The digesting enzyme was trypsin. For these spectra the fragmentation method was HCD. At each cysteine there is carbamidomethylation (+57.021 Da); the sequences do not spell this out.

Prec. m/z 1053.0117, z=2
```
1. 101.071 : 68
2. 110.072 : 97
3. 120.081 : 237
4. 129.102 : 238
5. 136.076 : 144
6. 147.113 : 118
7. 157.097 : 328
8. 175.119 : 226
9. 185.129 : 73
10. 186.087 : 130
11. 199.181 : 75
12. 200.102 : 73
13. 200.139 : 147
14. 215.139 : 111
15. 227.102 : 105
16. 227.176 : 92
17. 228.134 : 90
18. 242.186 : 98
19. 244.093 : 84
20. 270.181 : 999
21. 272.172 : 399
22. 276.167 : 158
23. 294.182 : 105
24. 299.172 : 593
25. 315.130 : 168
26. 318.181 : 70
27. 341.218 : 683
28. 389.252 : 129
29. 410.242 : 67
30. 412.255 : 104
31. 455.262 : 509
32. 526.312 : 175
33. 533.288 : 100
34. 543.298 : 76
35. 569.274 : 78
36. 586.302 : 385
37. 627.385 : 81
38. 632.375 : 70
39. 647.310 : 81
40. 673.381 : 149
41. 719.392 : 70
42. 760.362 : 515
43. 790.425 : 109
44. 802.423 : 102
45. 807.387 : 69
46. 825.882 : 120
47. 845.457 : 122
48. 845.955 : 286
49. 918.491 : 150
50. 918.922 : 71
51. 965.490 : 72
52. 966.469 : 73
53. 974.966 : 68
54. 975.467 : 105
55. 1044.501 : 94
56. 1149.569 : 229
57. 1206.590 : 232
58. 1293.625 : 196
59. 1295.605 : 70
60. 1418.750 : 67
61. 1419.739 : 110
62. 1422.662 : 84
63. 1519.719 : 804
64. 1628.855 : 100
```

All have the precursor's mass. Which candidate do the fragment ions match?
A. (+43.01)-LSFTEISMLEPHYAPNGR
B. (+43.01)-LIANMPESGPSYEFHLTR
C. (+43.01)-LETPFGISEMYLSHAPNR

The answer is B. The counts of b and y ions that match are 4 for A, 21 for B and 3 for C.

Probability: 0.99
What each peak is:
175.119 → y1
276.167 → y2
389.252 → y3
526.312 → y4
673.381 → y5
802.423 → y6
965.490 → y7
1149.569 → y9
1206.590 → y10
1293.625 → y11
647.310 → y11++
1422.662 → y12
1519.719 → y13
760.362 → y13++
825.882 → y14++
974.966 → y17++
157.097 → b1
270.181 → b2
341.218 → b3
455.262 → b4
586.302 → b5
569.274 → b5-NH3
129.102 → a1
242.186 → a2
1044.501 → precursor-NH3++
185.129 → int IA
186.087 → int AN
215.139 → int LT
227.102 → int PE
299.172 → int IAN
110.072 → imm H
120.081 → imm F
136.076 → imm Y
975.467 → y17++ 13C